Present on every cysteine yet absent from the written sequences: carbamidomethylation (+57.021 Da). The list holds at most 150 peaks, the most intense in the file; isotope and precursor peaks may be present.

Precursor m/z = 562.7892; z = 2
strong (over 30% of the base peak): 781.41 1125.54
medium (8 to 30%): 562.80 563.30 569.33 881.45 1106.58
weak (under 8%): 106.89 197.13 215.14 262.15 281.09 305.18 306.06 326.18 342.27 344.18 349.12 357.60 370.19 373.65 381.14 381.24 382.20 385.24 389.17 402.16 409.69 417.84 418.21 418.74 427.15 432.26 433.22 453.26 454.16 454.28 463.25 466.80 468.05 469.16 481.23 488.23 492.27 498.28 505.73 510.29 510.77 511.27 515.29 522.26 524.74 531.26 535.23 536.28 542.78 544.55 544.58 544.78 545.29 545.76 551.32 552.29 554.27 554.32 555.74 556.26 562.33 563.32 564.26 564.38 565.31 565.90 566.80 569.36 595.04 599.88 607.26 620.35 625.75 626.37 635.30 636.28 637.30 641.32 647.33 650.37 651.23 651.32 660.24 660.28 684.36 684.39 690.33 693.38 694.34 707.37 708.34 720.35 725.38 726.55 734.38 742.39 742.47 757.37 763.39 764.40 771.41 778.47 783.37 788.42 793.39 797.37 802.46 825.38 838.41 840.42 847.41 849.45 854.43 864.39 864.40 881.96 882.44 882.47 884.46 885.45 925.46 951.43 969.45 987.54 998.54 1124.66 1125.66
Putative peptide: EITPDHREK
Certainty: 0.85
Could also be: -
Modified residues: none | Molecular formula: C47H77N15O17 | Error: +1.5 ppm | Cleavages seen: 4 of 8 | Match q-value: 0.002
Marked peaks:
326.18	b3-H2O
344.18	b3
432.26	y3
552.29	y4-NH3
554.27	precursor-NH3++
556.26	b5
763.39	y6-H2O
781.41	y6
882.44	y7

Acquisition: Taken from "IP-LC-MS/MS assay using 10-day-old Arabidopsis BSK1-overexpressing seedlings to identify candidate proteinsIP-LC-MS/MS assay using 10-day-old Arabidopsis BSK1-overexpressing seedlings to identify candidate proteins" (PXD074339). Source species: Arabidopsis thaliana. Recorded for this sample: material: seedlings; time: 10 days; extract: anti-GFP immunoprecipitation. Proteolysis was carried out with trypsin. Instrument used: timsTOF Pro. Fragmentation used: CID.